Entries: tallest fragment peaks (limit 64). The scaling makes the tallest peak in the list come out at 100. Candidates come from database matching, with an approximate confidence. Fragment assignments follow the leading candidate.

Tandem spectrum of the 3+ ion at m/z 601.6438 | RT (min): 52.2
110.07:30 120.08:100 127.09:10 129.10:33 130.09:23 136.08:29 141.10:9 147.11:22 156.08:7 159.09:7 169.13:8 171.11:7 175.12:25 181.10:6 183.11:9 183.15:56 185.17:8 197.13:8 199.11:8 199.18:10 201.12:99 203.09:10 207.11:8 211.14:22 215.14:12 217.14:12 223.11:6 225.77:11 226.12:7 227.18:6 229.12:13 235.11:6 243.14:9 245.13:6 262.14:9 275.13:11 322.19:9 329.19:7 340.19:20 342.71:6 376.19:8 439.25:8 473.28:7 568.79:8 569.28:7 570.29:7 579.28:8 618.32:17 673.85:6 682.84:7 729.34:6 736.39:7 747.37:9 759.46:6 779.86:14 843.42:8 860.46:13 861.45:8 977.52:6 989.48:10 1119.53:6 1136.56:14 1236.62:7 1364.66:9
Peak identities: {"imm(F)": 120.08, "a2": 201.12, "int IP-CO": 183.15, "y1-H2O": 129.10, "y1-NH3": 130.09, "y1": 147.11, "int IP": 211.14, "int PIE": 340.19, "y5": 618.32, "y9": 1136.56, "b2": 229.12, "y7": 860.46, "int IE-CO": 215.14, "y8": 989.48, "int IE": 243.14, "y2": 262.14, "y6": 747.37, "y11": 1364.66, "b4": 439.25, "y9++": 568.79, "y7-NH3": 843.42, "y3": 376.19, "y11++": 682.84, "y9-NH3": 1119.53}
Best candidate: DIPIEVFELENKNDK (secure, 99%)
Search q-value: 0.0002; Order not fixed by the main ion series: D1-I2, P3-I4, E5-V6, N11-K12

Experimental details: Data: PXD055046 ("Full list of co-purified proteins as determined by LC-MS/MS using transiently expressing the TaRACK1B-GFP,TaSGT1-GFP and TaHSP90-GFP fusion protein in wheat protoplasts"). Sample origin: Triticum aestivum. The sample: material: protoplasts; genotype: transient expression of TaSGT1-GFP; treatment: bait TaSGT1-GFP; time: 16 h after transfection; extract: immunoprecipitation eluate. The proteins underwent trypsin digestion. Which fragmentation method? HCD.